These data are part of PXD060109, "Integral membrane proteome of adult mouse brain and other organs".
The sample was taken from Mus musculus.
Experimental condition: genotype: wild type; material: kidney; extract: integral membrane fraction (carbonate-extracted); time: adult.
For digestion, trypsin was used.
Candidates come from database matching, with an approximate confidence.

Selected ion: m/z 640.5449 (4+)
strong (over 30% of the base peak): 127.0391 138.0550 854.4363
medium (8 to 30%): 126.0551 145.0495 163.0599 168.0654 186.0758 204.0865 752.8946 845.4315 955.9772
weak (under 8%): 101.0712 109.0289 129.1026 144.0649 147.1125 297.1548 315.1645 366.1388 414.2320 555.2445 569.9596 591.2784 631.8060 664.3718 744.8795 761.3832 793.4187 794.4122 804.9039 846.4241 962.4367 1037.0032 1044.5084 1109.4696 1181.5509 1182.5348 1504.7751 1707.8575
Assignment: VSQVLHEGGHN[+1054.3700]VTK 90%
PTMs: an N-glycan of composition HexNAc2Hex4 on N11 | Molecular formula: C104H171N23O51 | Precursor error: +0.4 ppm | Bond coverage: 6 of 13 | Neutral mass: 2558.150 Da
Peak assignments:
101.07	Imm-Q
129.10	y1-H2O
138.06	HexNAc fragment oxonium
144.06	HexNAc fragment oxonium
147.11	y1
168.07	HexNAc-2H2O oxonium
186.08	HexNAc-H2O oxonium
204.09	HexNAc oxonium
297.15	b3-H2O
315.16	b3
366.14	HexHexNAc oxonium
414.23	b4
569.96	Y1(3+)
664.37	b6
752.89	Y0(2+)
793.42	b7
854.44	Y1(2+)
955.98	Y2(2+)
1037.00	Y3(2+)
1044.51	b10
1504.78	Y0
1707.86	Y1